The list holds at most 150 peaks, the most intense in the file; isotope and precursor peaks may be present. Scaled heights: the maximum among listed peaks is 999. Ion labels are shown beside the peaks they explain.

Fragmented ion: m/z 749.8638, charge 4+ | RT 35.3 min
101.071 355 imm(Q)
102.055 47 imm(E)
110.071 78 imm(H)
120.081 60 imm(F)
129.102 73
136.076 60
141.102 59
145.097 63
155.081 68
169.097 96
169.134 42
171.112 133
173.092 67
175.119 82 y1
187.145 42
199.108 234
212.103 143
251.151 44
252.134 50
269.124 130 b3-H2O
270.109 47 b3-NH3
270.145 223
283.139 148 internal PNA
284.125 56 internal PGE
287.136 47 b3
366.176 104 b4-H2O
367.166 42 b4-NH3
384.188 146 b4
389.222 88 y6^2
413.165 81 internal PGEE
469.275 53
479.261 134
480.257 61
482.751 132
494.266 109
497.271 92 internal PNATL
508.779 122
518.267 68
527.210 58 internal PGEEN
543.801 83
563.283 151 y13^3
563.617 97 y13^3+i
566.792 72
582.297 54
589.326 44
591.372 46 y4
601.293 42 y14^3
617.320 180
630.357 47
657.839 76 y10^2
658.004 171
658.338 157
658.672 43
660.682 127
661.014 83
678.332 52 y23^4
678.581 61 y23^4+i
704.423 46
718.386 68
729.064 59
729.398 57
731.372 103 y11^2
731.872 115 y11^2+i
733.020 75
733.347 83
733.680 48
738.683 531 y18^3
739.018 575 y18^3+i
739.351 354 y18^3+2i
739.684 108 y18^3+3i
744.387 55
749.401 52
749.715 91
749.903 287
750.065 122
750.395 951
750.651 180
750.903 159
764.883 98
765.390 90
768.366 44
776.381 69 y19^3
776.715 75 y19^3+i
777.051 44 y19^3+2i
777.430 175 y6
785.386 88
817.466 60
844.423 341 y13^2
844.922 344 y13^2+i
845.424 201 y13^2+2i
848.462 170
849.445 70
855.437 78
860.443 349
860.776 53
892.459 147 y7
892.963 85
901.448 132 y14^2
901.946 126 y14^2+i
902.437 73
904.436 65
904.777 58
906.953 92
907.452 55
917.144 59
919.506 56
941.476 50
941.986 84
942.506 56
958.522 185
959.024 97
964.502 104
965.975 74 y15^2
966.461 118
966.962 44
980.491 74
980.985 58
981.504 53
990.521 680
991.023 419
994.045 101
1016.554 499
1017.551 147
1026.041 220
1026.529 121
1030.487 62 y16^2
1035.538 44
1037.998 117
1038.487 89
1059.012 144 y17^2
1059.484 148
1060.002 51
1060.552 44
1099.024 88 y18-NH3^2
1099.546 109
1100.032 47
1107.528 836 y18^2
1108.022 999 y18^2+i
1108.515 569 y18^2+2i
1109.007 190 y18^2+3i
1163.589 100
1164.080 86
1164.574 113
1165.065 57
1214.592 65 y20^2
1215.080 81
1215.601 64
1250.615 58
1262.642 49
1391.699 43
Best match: ASQPNATLPGEENPEFHVWDADRIFR - 99%
Bond coverage: 16 of 25 | Taxon: Akkermansia muciniphila | Neutral mass: 2995.426 Da
Looks chimeric with: TPAPVAALHEVM[Oxidation]PAAFNELVR [z=3] - b2 199.108, b3 270.145, y5 630.357, y7 848.462, y8 919.506, y9 1016.554, y10 1163.589, y12 1391.699

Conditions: Sampled organism(s): Akkermansia muciniphila ATCC BAA-835. Recorded for this sample: strain: MucT (ATCC BAA-835); material: cells; medium: basal medium; treatment: vehicle control; time: 12 h. Digest: trypsin. Instrument: Orbitrap Exploris 480; fragmentation: HCD.